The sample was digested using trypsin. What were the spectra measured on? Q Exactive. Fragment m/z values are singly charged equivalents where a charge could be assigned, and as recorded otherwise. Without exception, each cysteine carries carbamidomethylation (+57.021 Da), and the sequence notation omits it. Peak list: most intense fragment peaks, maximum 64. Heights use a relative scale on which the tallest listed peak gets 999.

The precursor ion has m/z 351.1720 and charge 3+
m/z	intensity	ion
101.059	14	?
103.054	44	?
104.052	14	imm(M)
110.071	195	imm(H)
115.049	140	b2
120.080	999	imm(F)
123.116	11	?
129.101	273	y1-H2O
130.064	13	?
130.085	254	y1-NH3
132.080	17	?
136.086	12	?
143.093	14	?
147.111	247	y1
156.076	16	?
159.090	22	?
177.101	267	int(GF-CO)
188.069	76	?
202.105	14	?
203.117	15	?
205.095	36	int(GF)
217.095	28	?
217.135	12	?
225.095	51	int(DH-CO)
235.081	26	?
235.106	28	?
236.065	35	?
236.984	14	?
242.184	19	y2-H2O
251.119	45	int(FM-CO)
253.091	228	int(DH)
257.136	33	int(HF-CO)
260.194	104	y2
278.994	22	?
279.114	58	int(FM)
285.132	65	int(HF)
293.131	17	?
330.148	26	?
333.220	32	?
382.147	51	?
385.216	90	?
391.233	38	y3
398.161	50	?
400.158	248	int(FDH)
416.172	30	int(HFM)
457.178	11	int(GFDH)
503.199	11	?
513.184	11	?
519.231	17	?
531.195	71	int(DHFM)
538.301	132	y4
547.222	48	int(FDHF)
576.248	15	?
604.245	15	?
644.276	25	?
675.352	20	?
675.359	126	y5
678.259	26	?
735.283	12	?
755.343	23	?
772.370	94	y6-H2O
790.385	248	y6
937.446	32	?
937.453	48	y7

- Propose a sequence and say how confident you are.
  - GGFDHFMLK (confidence 99%)

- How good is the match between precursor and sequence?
  The expected m/z is 351.1725, making the error -1.4 ppm.

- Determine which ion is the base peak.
  That peak, m/z 120.080, is imm(F): the immonium ion of phenylalanine.

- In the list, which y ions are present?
  y1, y2, y3, y4, y5, y6 and y7.

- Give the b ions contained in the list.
  b2.